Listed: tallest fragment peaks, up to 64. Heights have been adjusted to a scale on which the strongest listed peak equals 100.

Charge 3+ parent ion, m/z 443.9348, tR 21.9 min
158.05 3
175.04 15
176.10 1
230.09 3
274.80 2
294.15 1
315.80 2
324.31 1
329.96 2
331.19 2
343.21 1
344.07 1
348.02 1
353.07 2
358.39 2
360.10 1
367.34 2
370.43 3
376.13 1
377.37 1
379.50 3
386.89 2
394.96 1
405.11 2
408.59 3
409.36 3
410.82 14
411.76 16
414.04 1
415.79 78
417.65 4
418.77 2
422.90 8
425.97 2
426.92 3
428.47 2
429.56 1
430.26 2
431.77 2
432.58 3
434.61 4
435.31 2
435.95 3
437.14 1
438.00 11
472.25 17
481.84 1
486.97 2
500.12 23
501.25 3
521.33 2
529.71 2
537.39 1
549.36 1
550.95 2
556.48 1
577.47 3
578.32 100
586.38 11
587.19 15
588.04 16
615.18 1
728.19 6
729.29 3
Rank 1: [TMT6plex]-K[TMT6plex]AGDLPDR - 0.98
Molecular formula: C52[13C]8H102N14[15N]2O17
Monoisotopic mass: 1328.7818 Da
Bond coverage: 4 of 7
Precursor neutral mass: 1328.783 Da
Order not shown by the fragments: A2-D4, P6-D7
Peak identities: 175.04 = y1 +R, 500.12 = y4 +LPD, 587.19 = b1 +[TMT6plex]-K[TMT6plex], 415.79 = b4^2 +AGD, 472.25 = b5^2 +L, 578.32 = b7^2 +PD, 158.05 = y1-NH3, 438.00 = precursor-H2O^3, 501.25 = y4 iso1

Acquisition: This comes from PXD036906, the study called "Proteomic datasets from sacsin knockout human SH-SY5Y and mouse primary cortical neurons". The sample under study is from Mus musculus. Cleavage enzyme: trypsin. Fragmentation used: CID. The fragment scans are low resolution (about ±0.5 m/z).